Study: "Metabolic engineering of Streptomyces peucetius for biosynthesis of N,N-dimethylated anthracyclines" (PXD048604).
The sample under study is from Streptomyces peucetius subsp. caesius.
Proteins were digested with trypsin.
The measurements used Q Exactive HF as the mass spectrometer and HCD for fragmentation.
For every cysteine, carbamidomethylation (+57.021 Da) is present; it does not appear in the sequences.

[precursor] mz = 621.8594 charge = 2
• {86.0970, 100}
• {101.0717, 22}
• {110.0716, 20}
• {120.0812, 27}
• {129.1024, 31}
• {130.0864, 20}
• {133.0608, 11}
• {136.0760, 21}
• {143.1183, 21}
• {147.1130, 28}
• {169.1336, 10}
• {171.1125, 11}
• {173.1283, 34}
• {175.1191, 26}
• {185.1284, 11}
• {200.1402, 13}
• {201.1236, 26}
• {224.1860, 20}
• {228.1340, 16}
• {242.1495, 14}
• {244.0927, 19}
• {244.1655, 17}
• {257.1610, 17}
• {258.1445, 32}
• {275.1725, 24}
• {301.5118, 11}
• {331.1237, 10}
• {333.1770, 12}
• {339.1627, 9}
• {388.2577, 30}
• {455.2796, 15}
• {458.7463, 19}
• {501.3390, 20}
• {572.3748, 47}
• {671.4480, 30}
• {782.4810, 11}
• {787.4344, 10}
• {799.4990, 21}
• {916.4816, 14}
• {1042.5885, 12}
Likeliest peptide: LSDQQVALLQK
Confidence: confident, 99%
Monoisotopic mass: 1241.6980 Da; Error: +5.1 ppm; Backbone bonds with an ion: 8 of 10; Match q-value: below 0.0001; Residues the ladder does not order: L1-S2, D3-Q4
Marked peaks:
• {86.0970, 100} (Imm-L/I)
• {101.0717, 22} (Imm-Q)
• {110.0716, 20} (n/a)
• {120.0812, 27} (n/a)
• {129.1024, 31} (y1-H2O)
• {130.0864, 20} (y1-NH3)
• {133.0608, 11} (n/a)
• {136.0760, 21} (n/a)
• {143.1183, 21} (VA-CO internal)
• {147.1130, 28} (y1)
• {169.1336, 10} (n/a)
• {171.1125, 11} (VA internal)
• {173.1283, 34} (a2)
• {175.1191, 26} (n/a)
• {185.1284, 11} (AL internal)
• {200.1402, 13} (QV-CO internal)
• {201.1236, 26} (b2)
• {224.1860, 20} (n/a)
• {228.1340, 16} (QV internal)
• {242.1495, 14} (LQ internal)
• {244.0927, 19} (DQ internal)
• {244.1655, 17} (n/a)
• {257.1610, 17} (y2-H2O)
• {258.1445, 32} (y2-NH3)
• {275.1725, 24} (y2)
• {301.5118, 11} (n/a)
• {331.1237, 10} (SDQ internal)
• {333.1770, 12} (n/a)
• {339.1627, 9} (n/a)
• {388.2577, 30} (y3)
• {455.2796, 15} (n/a)
• {458.7463, 19} (n/a)
• {501.3390, 20} (y4)
• {572.3748, 47} (y5)
• {671.4480, 30} (y6)
• {782.4810, 11} (y7-NH3)
• {787.4344, 10} (n/a)
• {799.4990, 21} (y7)
• {916.4816, 14} (n/a)
• {1042.5885, 12} (y9)